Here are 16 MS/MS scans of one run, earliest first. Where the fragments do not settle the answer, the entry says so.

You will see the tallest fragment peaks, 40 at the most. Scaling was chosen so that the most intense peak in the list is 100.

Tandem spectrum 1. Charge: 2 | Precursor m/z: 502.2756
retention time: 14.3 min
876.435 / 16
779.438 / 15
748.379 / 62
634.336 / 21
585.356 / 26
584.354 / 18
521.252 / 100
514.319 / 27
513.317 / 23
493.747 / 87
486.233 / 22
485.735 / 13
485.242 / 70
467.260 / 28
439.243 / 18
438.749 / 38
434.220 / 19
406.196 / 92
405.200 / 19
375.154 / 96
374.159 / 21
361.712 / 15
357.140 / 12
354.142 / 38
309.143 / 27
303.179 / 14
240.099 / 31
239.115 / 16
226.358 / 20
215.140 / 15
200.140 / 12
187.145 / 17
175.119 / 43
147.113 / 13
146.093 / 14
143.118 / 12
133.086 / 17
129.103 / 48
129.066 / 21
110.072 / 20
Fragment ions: 175.119: y1 +R, 303.179: y2 +Q, 513.317: y4 +PL, 584.354: y5 +A, 129.066: b2 +AG, 110.072: immonium H
First choice: AGPGHAPLQR
Confidence in the match: likely, 80%
Other contenders: something unlisted [unlikely, 20%]

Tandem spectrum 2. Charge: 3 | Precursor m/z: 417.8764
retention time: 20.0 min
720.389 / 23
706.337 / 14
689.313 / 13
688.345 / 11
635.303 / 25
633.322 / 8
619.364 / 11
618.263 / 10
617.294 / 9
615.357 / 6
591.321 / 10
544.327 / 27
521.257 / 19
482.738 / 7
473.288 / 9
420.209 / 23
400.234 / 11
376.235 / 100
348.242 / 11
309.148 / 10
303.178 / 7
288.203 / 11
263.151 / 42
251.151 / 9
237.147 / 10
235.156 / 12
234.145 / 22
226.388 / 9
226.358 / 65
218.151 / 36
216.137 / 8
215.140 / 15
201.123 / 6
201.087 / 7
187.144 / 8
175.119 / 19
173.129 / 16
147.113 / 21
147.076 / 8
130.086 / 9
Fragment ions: 175.119: y1 +R, 303.178: y2 +Q, 400.234: y3 +P, 482.738: y7++, 147.076: a2
First choice: SSIFEC[Carbamidomethyl]KPQR
Confidence in the match: likely, 80%
Other contenders: something unlisted [unlikely, 20%]

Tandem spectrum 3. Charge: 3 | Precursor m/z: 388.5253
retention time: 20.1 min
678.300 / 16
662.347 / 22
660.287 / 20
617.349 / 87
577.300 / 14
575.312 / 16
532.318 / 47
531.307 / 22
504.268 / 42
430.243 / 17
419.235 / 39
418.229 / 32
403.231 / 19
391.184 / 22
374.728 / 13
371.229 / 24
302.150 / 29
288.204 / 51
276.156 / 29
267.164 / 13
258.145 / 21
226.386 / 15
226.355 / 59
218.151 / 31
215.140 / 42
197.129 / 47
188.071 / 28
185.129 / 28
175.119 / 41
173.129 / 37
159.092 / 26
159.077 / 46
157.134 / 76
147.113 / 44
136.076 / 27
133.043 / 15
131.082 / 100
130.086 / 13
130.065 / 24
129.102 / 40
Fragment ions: 302.150: y2 +PW, 185.129: b2 +AL, 157.134: a2, 159.092: immonium W
First choice: ALGSHHTASPW
Confidence in the match: possible, 40%
Other contenders: something unlisted [possible, 60%]

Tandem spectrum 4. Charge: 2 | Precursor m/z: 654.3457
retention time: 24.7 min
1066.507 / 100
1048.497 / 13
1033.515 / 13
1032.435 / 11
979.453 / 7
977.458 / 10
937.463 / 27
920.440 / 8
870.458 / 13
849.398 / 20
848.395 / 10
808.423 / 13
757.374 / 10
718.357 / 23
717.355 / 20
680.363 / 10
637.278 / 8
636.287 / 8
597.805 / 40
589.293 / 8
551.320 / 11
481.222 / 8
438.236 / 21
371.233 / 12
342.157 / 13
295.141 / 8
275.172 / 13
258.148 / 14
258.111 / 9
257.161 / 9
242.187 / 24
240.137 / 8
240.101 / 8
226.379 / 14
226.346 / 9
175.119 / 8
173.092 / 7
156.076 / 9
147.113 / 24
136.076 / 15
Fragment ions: 147.113: y1 +K, 275.172: y2 +Q, 438.236: y3 +Y, 551.320: y4 +L, 680.363: y5 +E, 808.423: y6 +Q, 937.463: y7 +E, 1066.507: y8 +E, 597.805: y9++ +K, 242.187: b2 +LK, 371.233: b3 +E, 757.374: b6 +EQE, 870.458: b7 +L, 1033.515: b8 +Y, 257.161: y2-H2O, 258.148: y2-NH3, 920.440: y7-NH3, 1048.497: y8-H2O, 589.293: y9-NH3++, 258.111: internal EQ, 136.076: immonium Y
First choice: LKEEQELYQK
Confidence in the match: confident, 99%
Other contenders: nothing close
Chemical formula: C58H94N14O20; Theoretical neutral mass: 1306.6769 Da; Precursor mass error: -0.0 ppm; Backbone bonds with an ion: 9 of 9

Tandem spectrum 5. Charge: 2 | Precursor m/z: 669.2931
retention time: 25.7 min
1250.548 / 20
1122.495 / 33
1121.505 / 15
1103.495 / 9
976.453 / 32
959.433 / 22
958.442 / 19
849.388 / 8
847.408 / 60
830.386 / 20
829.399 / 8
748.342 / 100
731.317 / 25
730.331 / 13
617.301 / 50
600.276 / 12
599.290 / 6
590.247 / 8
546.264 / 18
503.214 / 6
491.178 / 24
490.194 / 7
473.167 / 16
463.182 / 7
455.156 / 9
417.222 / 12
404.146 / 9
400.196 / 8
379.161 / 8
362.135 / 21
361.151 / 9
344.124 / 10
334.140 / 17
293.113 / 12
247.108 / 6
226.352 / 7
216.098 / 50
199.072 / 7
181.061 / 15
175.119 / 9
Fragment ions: no ion series assigned
First choice: no peptide assigned

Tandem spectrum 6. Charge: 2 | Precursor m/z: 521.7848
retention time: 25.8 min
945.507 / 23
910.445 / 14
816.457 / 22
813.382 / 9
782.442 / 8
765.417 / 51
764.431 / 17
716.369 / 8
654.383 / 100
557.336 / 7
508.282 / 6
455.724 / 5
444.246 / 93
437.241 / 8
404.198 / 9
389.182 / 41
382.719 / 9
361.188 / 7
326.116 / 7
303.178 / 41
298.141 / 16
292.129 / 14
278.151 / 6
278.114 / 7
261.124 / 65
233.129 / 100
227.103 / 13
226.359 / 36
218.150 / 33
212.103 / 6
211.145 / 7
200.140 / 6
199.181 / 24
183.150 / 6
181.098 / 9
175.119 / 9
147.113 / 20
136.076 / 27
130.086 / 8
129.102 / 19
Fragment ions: 147.113: y1 +K, 218.150: y2 +A, 444.246: y4 +PE, 557.336: y5 +L, 654.383: y6 +P, 782.442: y7 +Q, 945.507: y8 +Y, 261.124: b2 +PY, 389.182: b3 +Q, 129.102: y1-H2O, 130.086: y1-NH3, 200.140: y2-H2O, 764.431: y7-H2O, 765.417: y7-NH3, 382.719: y7-H2O++, 233.129: a2, 361.188: a3, 183.150: internal PL-CO, 211.145: internal PL, 227.103: internal PE, 292.129: internal YQ, 298.141: internal PEA, 437.241: internal PLPE, 136.076: immonium Y
First choice: PYQPLPEAK
Confidence in the match: confident, 99%
Other contenders: nothing close
Chemical formula: C49H75N11O14; Theoretical neutral mass: 1041.5495 Da; Precursor mass error: +5.3 ppm; Backbone bonds with an ion: 7 of 8

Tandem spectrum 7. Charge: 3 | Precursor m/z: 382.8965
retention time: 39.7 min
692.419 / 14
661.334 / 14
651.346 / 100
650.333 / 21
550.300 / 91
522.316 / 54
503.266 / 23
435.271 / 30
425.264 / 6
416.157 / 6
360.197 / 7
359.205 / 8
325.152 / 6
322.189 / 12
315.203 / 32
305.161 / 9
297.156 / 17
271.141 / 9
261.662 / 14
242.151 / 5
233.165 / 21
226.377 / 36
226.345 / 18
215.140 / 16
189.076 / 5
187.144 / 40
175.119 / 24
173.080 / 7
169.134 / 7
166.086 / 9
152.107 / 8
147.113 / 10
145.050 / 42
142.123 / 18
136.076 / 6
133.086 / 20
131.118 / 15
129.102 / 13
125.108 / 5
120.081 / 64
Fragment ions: 175.119: y1 +R, 425.264: y3 +HI, 522.316: y4 +P, 261.662: y4++, 692.419: y6 +GI, 242.151: b2 +LQ
First choice: LQGGVGIPHIR
Confidence in the match: probable, 85%
Other contenders: something unlisted [unlikely, 15%]
Chemical formula: C51H87N17O13; Theoretical neutral mass: 1145.6669 Da; Precursor mass error: +0.6 ppm; Backbone bonds with an ion: 5 of 10

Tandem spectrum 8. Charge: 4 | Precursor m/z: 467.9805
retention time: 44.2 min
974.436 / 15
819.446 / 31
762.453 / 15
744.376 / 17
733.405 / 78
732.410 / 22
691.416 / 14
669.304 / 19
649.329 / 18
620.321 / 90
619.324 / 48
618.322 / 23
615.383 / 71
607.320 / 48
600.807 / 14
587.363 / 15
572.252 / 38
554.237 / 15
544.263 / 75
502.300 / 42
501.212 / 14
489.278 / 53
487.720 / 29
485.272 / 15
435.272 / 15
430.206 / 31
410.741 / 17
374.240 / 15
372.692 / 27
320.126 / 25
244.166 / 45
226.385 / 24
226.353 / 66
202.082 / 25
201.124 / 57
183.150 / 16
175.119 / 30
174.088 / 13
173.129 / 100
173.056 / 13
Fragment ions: 175.119: y1 +R, 435.272: y3 +FI, 607.320: y5 +GD, 744.376: y6 +H, 372.692: y6++, 430.206: y7++ +D, 974.436: y8 +D, 487.720: y8++, 544.263: y9++ +L, 600.807: y10++ +L, 649.329: y11++ +P, 572.252: b6, 669.304: b7 +P, 554.237: b6-H2O, 320.126: internal GDF
First choice: AGS[Dehydrated]MKDPLLDDHGDFIR
Confidence in the match: possible, 50%
Other contenders: AGSMKD[Dehydrated]PLLDDHGDFIR [unlikely, 35%]; something unlisted [unlikely, 15%]

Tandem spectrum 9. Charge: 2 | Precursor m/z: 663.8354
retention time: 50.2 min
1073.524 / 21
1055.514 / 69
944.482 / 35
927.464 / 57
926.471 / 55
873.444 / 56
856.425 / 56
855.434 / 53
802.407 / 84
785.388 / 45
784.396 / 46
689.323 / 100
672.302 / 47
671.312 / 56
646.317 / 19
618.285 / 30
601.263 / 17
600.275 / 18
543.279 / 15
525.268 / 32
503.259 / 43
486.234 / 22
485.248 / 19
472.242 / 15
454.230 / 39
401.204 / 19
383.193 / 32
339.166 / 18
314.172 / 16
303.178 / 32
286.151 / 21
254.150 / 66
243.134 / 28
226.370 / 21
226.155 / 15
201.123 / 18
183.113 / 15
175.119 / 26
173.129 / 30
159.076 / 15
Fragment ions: 175.119: y1 +R, 303.178: y2 +Q, 503.259: y4 +AE, 600.275: y5 +D[Dehydrated], 671.312: y6 +A, 784.396: y7 +I, 855.434: y8 +A, 926.471: y9 +A, 1055.514: y10 +E, 159.076: b2 +AS, 401.204: b4 +LE, 472.242: b5 +A, 543.279: b6 +A, 286.151: y2-NH3, 485.248: y4-H2O, 486.234: y4-NH3, 254.150: b3-H2O, 383.193: b4-H2O, 454.230: b5-H2O, 525.268: b6-H2O, 173.129: internal SL-CO, 183.113: internal SL-H2O, 201.123: internal SL, 243.134: internal LE, 314.172: internal LEA
First choice: ASLEAAIAD[Dehydrated]AEQR
Confidence in the match: possible, 60%
Other contenders: ASLEAAIADAE[Dehydrated]QR [unlikely, 15%]; something unlisted [unlikely, 25%]

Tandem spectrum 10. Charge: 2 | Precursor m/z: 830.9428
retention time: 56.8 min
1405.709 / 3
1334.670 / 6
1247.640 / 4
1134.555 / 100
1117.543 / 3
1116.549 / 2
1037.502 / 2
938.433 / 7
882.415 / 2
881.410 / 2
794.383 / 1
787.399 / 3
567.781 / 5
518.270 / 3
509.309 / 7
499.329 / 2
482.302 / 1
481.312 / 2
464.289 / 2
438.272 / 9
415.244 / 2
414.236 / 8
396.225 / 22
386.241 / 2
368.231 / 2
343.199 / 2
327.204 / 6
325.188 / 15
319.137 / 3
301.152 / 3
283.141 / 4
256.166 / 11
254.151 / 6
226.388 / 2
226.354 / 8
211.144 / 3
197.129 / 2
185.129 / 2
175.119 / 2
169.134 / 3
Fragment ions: 175.119: y1 +R, 518.270: y6, 794.383: y8 +FE, 881.410: y9 +S, 938.433: y10 +G, 1037.502: y11 +V, 1134.555: y12 +P, 567.781: y12++, 1247.640: y13 +I, 1334.670: y14 +S, 1405.709: y15 +A, 256.166: b3 +AAI, 327.204: b4 +A, 414.236: b5 +S, 1116.549: y12-H2O, 396.225: b5-H2O, 509.309: b6-H2O, 386.241: a5, 169.134: internal PV-CO, 185.129: internal AI, 197.129: internal PV, 211.144: internal IP, 254.151: internal PVG, 343.199: internal AIAS, 882.415: y9 13C, 1117.543: y12-H2O 13C
First choice: AAIASIPVGSFEAGASGR
Confidence in the match: probable, 90%
Other contenders: nothing close
Chemical formula: C72H117N21O24; Theoretical neutral mass: 1659.8580 Da; Precursor mass error: +7.8 ppm; Backbone bonds with an ion: 10 of 17

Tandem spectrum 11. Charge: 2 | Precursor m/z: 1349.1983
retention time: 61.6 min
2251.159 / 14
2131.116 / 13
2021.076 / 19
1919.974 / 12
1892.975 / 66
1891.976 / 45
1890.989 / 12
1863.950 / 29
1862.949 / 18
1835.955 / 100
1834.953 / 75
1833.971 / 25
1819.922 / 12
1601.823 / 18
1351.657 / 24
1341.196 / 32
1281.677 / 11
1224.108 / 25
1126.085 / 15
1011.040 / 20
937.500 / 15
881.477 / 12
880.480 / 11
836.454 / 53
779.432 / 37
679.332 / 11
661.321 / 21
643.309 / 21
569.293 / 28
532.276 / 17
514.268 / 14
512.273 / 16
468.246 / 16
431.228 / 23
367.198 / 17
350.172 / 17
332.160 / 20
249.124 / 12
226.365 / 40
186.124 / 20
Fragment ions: no ion series assigned
First choice: no peptide assigned

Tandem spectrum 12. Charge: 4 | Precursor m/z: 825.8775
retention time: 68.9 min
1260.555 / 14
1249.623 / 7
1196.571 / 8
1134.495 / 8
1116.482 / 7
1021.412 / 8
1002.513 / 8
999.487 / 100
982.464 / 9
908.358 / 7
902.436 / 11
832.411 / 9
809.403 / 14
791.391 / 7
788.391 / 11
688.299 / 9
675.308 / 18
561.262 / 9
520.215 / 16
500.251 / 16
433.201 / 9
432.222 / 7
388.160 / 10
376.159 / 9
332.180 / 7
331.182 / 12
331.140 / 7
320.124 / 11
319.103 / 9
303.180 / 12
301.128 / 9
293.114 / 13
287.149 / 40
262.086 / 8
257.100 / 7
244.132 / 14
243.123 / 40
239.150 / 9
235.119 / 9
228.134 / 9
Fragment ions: 303.180: y2 +QR, 432.222: y3 +E, 561.262: y4 +E, 675.308: y5 +N, 788.391: y6 +L, 902.436: y7 +N, 999.487: y8 +P, 500.251: y8++, 1260.555: y10 +NM[Oxidation], 688.299: b12++, 982.464: y8-NH3, 1196.571: y10-CH4SO
First choice: ADN[Deamidated]NFNKEQQNAFYEILNM[Oxidation]PNLNEEQR
Confidence in the match: unlikely, 20%
Other contenders: ADNN[Deamidated]FNKEQQNAFYEILNM[Oxidation]PNLNEEQR [unlikely, 20%]; ADNNFN[Deamidated]KEQQNAFYEILNM[Oxidation]PNLNEEQR [unlikely, 20%]; ADNNFNKEQQN[Deamidated]AFYEILNM[Oxidation]PNLNEEQR [unlikely, 20%]; something unlisted [unlikely, 20%]

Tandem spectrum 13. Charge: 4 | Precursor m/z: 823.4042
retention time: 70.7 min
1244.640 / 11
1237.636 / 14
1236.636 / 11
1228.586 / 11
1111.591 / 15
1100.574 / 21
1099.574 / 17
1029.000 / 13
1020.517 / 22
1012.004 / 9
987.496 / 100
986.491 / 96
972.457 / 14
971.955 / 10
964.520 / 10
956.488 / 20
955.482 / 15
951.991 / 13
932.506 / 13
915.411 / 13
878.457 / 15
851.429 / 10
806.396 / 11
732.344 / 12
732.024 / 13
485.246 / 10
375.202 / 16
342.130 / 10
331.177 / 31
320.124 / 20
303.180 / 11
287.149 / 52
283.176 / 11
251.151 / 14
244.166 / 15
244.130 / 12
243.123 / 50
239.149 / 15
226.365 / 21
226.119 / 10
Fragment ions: no ion series assigned
First choice: no confident match

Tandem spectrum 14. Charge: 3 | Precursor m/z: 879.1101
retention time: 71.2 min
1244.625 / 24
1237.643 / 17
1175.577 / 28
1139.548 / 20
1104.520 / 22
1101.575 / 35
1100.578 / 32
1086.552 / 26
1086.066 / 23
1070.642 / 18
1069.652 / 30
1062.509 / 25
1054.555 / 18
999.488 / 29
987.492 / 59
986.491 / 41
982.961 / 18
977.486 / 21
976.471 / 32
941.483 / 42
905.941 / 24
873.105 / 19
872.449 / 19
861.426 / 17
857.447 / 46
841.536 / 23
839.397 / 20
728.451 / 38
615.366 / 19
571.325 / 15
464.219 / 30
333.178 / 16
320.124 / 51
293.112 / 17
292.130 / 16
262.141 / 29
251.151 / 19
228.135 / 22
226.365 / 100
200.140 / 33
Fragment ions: 262.141: y2 +DK, 333.178: y3 +A, 464.219: y4 +M, 839.397: y7 +FLD, 976.471: y8 +H, 1104.520: y9 +Q, 1175.577: y10 +A, 615.366: b5, 728.451: b6 +I, 841.536: b7 +L, 1069.652: b9 +LD, 1086.066: b18++, 1244.625: b21++ +MAD, 857.447: precursor-CH4SO+++, 873.105: precursor-NH3+++
First choice: RVPVYILLDEM[Oxidation]NAQHFLDMADK selected as M+1
Confidence in the match: probable, 95%
Other contenders: nothing close
Chemical formula: C117H184N30O35S2; Theoretical neutral mass: 2633.2982 Da; Backbone bonds with an ion: 12 of 21

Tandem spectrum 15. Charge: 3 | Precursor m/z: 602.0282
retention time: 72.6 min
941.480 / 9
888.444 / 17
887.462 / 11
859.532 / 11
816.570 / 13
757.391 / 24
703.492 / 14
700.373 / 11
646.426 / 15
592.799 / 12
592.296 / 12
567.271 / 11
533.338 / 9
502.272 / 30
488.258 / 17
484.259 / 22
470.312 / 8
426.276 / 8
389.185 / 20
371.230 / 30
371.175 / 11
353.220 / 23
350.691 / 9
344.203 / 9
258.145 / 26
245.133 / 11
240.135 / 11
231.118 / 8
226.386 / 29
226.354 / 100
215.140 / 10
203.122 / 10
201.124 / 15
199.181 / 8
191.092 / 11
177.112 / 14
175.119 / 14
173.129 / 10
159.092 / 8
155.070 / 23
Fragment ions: 175.119: y1 +R, 700.373: y6, 350.691: y6++, 757.391: y7 +G, 888.444: y8 +M, 703.492: b6, 816.570: b7 +I, 199.181: a2
First choice: LLLHLLIVMGPNSNIR selected as M+1
Confidence in the match: probable, 90%
Other contenders: nothing close
Chemical formula: C82H143N23O20S; Theoretical neutral mass: 1802.0600 Da; Backbone bonds with an ion: 6 of 15

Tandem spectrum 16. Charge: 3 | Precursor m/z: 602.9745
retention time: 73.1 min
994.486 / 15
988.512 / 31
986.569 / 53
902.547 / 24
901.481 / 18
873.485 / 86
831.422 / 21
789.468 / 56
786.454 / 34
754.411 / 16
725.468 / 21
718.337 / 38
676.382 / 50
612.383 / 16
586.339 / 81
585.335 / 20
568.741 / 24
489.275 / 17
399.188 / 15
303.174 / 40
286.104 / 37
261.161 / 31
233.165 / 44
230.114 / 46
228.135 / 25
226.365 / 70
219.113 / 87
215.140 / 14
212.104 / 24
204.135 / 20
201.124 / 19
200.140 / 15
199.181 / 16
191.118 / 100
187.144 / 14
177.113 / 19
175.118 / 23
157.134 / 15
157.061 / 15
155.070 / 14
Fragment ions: 754.411: y6, 901.481: y7 +F, 988.512: y8 +S
First choice: NSEFINLSFLLDHEK selected as M+1
Confidence in the match: possible, 60%
Other contenders: something unlisted [possible, 40%]

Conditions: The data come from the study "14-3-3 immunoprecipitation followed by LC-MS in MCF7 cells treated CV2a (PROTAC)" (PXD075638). Organism of origin: Homo sapiens. The sample: strain: MCF7; material: cells; extract: pan-14-3-3 immunoprecipitation. The protease used was trypsin. Fragmentation by HCD; spectra measured on Orbitrap Exploris 480.